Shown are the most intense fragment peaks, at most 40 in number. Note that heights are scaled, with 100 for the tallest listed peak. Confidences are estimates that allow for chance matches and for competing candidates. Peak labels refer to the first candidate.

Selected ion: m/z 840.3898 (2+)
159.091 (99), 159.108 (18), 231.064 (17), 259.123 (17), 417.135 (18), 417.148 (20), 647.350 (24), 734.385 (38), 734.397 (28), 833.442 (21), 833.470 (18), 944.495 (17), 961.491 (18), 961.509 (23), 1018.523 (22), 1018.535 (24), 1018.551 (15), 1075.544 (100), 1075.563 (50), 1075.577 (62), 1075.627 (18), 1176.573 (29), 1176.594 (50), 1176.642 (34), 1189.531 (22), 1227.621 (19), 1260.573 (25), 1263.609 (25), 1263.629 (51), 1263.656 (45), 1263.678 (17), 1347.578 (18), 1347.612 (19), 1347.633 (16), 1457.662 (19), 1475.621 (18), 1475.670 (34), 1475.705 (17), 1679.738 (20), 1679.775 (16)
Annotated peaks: 1075.544 -> y11, 159.091 -> immonium W, 1263.629 -> y13, 1176.594 -> y12, 734.385 -> y7, 1475.670 -> b14, 1260.573 -> b12, 647.350 -> y6, 961.509 -> y9, 1018.523 -> y10, 1189.531 -> b11, 833.442 -> y8, 1457.662 -> b14-H2O, 1347.578 -> b13, 417.135 -> b3, 231.064 -> b2, 944.495 -> y9-NH3, 1679.775 -> prec
Best match: DDWSTGGQVSRASQVS
Confidence: 99%
Modifications: none | Calculated monoisotopic mass: 1678.7547 Da | Error: +6.2 ppm | Bond coverage: 13 of 15 | Source protein: N-terminal kinase-like protein (SCYL1, Q96KG9) | Residues: 664-679 | Neutral mass: 1678.765 Da

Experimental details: The material is from Homo sapiens. Conditions of this sample: run type: fraction series; strain: IHW09090; material: HLA-homozygous B lymphoblastoid cells; medium: RPMI with 15% fetal bovine serum and sodium pyruvate; extract: HLA-DQ-bound peptides (SPVL3 antibody affinity eluate); fraction: RP-HPLC fraction 17. A protease was not used on the sample before the peptides were measured. The data come from TripleTOF 5600.